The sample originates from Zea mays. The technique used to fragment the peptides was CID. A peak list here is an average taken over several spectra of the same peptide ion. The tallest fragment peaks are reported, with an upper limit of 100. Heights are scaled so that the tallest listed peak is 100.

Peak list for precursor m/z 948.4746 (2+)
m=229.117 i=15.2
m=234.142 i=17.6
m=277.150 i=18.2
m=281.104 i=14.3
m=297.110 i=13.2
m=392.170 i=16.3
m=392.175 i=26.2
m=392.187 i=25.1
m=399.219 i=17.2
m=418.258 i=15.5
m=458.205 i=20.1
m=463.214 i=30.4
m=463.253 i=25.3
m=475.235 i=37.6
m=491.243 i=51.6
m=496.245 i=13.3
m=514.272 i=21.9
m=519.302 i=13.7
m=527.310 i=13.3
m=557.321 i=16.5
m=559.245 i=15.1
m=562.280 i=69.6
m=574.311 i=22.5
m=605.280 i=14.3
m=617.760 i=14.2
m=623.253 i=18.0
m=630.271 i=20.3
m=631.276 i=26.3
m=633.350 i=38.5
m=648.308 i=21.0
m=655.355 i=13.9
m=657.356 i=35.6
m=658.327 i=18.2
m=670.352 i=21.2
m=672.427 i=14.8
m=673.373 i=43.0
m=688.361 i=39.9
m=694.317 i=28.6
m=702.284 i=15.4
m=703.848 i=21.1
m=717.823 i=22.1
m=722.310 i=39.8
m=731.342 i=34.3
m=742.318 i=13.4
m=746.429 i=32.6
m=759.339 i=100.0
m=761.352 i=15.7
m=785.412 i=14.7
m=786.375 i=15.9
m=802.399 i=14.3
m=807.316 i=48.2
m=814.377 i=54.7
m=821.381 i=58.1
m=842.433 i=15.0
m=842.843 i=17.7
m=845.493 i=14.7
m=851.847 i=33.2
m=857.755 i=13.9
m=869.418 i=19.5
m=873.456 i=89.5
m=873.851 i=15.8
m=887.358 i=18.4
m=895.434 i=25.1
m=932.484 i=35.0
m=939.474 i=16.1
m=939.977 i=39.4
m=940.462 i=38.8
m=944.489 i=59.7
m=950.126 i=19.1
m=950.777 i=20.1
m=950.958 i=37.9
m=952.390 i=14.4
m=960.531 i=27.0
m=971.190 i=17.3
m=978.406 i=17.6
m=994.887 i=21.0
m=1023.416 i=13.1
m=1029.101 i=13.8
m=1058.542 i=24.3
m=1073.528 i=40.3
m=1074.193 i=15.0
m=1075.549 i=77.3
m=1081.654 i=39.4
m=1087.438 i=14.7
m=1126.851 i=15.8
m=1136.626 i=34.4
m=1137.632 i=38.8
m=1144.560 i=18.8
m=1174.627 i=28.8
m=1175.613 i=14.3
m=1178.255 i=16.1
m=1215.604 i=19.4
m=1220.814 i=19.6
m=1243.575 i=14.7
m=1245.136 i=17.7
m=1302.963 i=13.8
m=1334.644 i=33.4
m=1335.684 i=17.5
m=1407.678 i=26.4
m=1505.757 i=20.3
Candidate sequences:
#1 LYDVAC[+57.0215]VDDVLNTIASK | very strong
Modified residues: carbamidomethylation on C6; Chemical formula: C82H134N20O29S; Calculated mass: 1894.9346 Da; Explained intensity: 26%; Order taken from the database: L1-Y2, I14-A15, S16-K17
Peak identities: 1075.549 y10 | 562.280 b5 | 821.381 b7 | 491.243 b4 | 722.310 b6 | 633.350 y6 | 1334.644 y12 | 746.429 y7 | 1174.627 y11 | 694.317 a6 | 960.531 y9 | 392.175 b3 | 463.253 a4 | 1058.542 y10-NH3 | 277.150 b2 | 234.142 y2 | 939.474 precursor-H2O 2+ | 418.258 y4 | 845.493 y8 | 1175.613 y11 isotope | 519.302 y5